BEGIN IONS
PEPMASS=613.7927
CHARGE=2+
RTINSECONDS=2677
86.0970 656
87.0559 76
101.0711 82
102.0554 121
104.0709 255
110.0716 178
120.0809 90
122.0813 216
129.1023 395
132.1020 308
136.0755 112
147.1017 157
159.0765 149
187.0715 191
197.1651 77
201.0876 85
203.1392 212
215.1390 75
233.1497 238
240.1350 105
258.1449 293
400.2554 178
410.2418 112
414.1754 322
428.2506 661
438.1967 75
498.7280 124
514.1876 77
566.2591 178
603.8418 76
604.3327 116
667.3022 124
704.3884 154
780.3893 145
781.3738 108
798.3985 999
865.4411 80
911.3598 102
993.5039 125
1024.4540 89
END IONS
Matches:
1. GENSANSHNIAL (strong, 90%)
Chemical formula: C49H79N17O20
Bonds covered: 4 of 11
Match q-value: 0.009
Species: Homo sapiens
Measured neutral mass: 1225.571 Da
Order not shown by the fragments: G1-E2, N3-N9
Ion assignments:
ion	m/z
y1	132.1020
y2	203.1392
b2	187.0715
b9	911.3598
b10	1024.4540
a2	159.0765
Imm-L/I	86.0970
Imm-N	87.0559
Imm-E	102.0554
Imm-H	110.0716

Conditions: organism=Homo sapiens. Sample details: strain: HMy2.C1R transfected with HLA-B*40:02; material: B lymphoblastoid cells; extract: HLA class I-bound peptides (W6/32 immunoaffinity, acid elution). Digestion protocol: none (no protease). The instrument was Q Exactive, and the fragmentation method was HCD.